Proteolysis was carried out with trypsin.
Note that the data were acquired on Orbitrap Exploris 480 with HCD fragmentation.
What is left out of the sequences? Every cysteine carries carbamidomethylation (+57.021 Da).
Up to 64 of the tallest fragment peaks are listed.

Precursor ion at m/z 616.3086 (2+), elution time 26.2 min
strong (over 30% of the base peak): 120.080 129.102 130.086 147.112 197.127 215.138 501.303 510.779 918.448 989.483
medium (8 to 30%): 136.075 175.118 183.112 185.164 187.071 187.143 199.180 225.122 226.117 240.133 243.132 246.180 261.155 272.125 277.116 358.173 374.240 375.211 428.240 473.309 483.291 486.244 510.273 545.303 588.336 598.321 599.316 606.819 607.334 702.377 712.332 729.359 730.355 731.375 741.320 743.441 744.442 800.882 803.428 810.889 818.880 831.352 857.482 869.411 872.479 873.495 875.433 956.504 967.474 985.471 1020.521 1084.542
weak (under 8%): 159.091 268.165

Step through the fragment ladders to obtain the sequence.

The 2+ precursor at m/z 616.3086 corresponds to a neutral mass of 1230.603 Da.

y ladder from the C-terminus, baseline water + proton = 19.018:
y1 147.112: +128.094 = K
y2 261.155: +114.043 = N
y3 374.240: +113.085 = L/I
y4 473.309: +99.069 = V
y5 588.336: +115.027 = D
y6 702.377: +114.041 = N
y7 803.428: +101.051 = T
y8 918.448: +115.020 = D
y9 989.483: +71.035 = A
MH+ minus the last y ion: 242.13 = maybe E + L/I, or K + N; order not shown

Reading, N- to C-terminus: <242.13>ADTNDVLNK (unresolved stretches are given as masses). L = Leu or Ile.

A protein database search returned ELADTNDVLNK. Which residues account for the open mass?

242.13 = EL (calculated 242.127)
The whole peptide comes to 1230.609 Da, against 1230.603 measured.

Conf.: strong
Peak labels:
215.138,a2+
129.102,y1-H2O+
147.112,y1+
989.483,y9+
918.448,y8+
130.086,y1-NH3+
803.428,y7+
261.155,y2+
243.132,b2+
374.240,y3+
702.377,y6+
225.122,b2-H2O+
588.336,y5+
473.309,y4+
1084.542,y10-H2O+
486.244,y9-H2O++